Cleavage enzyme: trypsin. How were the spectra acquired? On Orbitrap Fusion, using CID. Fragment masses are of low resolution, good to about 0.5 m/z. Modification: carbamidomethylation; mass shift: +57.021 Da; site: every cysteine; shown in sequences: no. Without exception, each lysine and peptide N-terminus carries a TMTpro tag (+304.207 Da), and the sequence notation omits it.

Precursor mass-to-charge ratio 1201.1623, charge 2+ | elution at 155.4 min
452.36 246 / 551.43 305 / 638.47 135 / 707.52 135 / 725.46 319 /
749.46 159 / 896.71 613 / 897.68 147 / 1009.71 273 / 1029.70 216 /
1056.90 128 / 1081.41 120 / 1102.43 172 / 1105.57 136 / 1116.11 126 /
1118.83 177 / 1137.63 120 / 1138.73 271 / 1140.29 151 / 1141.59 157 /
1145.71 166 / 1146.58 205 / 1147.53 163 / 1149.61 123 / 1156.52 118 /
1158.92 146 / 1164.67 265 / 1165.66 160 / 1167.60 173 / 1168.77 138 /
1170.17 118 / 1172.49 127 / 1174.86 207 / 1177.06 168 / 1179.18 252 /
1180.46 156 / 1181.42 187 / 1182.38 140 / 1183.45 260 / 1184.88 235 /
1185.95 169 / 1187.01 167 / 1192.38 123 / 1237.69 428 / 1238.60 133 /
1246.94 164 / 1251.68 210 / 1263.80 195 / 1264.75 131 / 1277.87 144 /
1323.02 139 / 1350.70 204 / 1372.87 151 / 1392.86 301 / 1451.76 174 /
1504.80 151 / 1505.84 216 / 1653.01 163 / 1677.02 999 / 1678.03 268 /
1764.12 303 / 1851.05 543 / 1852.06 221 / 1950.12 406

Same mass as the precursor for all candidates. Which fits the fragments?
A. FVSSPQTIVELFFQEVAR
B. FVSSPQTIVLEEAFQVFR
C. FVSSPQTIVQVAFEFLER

Option A. b and y ion matches: 20 for A, 16 for B and 14 for C.

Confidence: very strong, 99%
Peak annotations:
1677.02: y14
896.71: y7
1851.05: y16
1237.69: y10
1950.12: y17
725.46: b4
551.43: b2
1764.12: y15
1392.86: b10
1009.71: y8
1138.73: y9
1678.03: y14 isotope
1164.67: b8
452.36: b1
1852.06: y16 isotope
1505.84: b11
1350.70: y11
1263.80: b9
1451.76: y12
1653.01: b12
1165.66: b8 isotope
749.46: y6
897.68: y7 isotope
638.47: b3
707.52: b4-H2O
1238.60: y10 isotope
1264.75: b9 isotope
1192.38: parent-H2O++